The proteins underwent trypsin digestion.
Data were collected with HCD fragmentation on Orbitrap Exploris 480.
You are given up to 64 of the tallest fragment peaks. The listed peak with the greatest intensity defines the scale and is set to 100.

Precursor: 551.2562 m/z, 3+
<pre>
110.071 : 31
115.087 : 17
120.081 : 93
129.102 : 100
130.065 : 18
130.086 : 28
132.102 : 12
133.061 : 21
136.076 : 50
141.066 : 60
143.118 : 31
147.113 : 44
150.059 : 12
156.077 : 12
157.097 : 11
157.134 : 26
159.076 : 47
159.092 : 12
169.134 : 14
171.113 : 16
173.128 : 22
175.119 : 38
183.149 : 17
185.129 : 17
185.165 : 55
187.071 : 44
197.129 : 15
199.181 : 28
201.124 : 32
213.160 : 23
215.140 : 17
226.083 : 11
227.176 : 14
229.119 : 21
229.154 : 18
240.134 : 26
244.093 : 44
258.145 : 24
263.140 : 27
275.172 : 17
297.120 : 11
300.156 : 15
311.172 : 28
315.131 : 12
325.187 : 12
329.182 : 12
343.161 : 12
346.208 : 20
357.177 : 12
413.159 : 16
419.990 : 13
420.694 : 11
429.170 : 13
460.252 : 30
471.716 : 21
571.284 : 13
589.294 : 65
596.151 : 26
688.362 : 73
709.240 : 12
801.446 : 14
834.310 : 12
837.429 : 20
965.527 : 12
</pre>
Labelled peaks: 129.102 -> y1-H2O, 130.086 -> y1-NH3, 147.113 -> y1, 159.076 -> a2, 187.071 -> b2, 226.083 -> b3-H2O, 244.093 -> b3, 258.145 -> y2-NH3, 275.172 -> y2, 297.120 -> int. ENA-H2O, 315.131 -> int. ENA, 329.182 -> y3-NH3, 343.161 -> int. VEN, 346.208 -> y3, 357.177 -> b4, 460.252 -> y4, 571.284 -> y5-H2O, 589.294 -> y5, 596.151 -> b6, 688.362 -> y6, 709.240 -> b7, 801.446 -> y7
Candidates, best first: {"ADGLDALAALVENAQK + an iron(III) ion in place of three protons (+52.911 Da) (site open)": "strong"}